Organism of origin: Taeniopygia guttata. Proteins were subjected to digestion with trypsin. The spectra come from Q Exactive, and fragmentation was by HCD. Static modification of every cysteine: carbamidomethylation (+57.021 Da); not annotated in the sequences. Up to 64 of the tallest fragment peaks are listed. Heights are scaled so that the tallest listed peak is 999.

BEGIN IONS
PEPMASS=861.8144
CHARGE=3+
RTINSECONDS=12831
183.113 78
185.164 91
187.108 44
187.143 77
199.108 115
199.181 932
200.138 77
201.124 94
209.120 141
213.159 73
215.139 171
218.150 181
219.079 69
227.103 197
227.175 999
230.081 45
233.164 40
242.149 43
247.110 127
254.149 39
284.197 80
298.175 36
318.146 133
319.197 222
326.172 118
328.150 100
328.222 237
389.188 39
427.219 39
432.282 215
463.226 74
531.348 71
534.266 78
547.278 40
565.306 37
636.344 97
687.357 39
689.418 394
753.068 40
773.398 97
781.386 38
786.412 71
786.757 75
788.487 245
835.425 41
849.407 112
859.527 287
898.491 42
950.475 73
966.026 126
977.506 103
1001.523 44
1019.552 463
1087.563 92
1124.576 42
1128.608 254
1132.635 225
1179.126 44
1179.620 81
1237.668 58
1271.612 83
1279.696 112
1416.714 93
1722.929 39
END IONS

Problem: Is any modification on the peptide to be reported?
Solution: No, there is none to report.

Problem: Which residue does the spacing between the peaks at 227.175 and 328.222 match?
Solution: The residue matching the gap of 101.047 is threonine (T), residue mass 101.048.

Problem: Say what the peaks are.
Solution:
y2	218.150
y3	319.197
y4	432.282
y5	531.348
y7	689.418
y8	788.487
y9	859.527
y10	1019.552
y11	1132.635
y12	1279.696
y16	1722.929
y18 2+	966.026
y21 2+	1128.608
y22 2+	1179.126
b2	227.175
b3	328.222
y2-H2O	200.138
y2-NH3	201.124
a2	199.181
VL-CO internal	185.164
LT-CO internal	187.143
TP internal	199.108
VL internal	213.159
LT internal	215.139
PE internal	227.103
PEV internal	326.172
TPE internal	328.150
TPEV internal	427.219
PEVHA internal	534.266
y22 2+ 13C	1179.620

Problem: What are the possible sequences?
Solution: LLTPEVHASLDKFLCAVGTVLTAK (99%)